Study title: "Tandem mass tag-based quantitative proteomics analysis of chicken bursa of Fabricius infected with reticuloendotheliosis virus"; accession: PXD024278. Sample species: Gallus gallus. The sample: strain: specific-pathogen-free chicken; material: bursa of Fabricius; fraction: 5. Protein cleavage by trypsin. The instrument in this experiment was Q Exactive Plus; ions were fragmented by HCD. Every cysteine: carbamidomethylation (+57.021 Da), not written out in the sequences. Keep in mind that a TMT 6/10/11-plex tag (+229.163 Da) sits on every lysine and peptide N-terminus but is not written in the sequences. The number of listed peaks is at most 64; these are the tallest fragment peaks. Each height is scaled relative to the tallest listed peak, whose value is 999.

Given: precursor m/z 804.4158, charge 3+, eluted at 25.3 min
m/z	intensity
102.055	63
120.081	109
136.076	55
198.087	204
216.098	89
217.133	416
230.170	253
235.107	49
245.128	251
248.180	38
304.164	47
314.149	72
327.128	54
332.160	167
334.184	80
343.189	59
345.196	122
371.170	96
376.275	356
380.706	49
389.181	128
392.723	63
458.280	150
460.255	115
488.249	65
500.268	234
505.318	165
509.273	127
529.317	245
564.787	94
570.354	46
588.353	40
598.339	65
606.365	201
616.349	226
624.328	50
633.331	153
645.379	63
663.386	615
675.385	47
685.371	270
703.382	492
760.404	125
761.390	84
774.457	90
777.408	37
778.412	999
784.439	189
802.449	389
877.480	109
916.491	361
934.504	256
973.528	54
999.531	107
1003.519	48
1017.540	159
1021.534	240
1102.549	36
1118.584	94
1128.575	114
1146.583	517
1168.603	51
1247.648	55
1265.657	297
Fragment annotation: 376.28 -> y1 +K, 505.32 -> y2 +E, 606.37 -> y3 +T, 663.39 -> y4 +G, 778.41 -> y5 +N[+0.9840], 877.48 -> y6 +V, 934.50 -> y7 +G, 1021.53 -> y8 +S, 1168.60 -> y9 +F, 1265.66 -> y10 +P, 633.33 -> y10²⁺, 345.20 -> b1 +D, 458.28 -> b2 +L, 529.32 -> b3 +A, 616.35 -> b4 +S, 703.38 -> b5 +S, 802.45 -> b6 +V, 916.49 -> b7 +N, 1017.54 -> b8 +T, 1146.58 -> b9 +E, 588.35 -> y3-H2O, 645.38 -> y4-H2O, 760.40 -> y5-H2O, 761.39 -> y5-NH3, 380.71 -> y5-H2O²⁺, 1003.52 -> y8-H2O, 1247.65 -> y10-H2O, 624.33 -> y10-H2O²⁺, 598.34 -> b4-H2O, 685.37 -> b5-H2O, 784.44 -> b6-H2O, 999.53 -> b8-H2O, 1128.58 -> b9-H2O, 675.39 -> a5, 774.46 -> a6, 1118.58 -> a9, 198.09 -> int NT-H2O, 216.10 -> int NT, 217.13 -> int PF-CO, 235.11 -> int FS, 245.13 -> int PF, 314.15 -> int PFS-H2O, 332.16 -> int PFS, 389.18 -> int PFSG, 488.25 -> int PFSGV, 102.06 -> imm(E), 120.08 -> imm(F), 230.17 -> cleaved tag
Sequence: DLASSVNTEPFSGVN[+0.9840]GTEK
Estimated confidence: 99%
Precursor error: -0.6 ppm; Bonds covered: 18 of 18; Protein match: SEC23-interacting protein (SEC23IP, A0A8V0XG70); Organism: Gallus gallus; Measured neutral mass: 2410.226 Da; Order taken from the database: none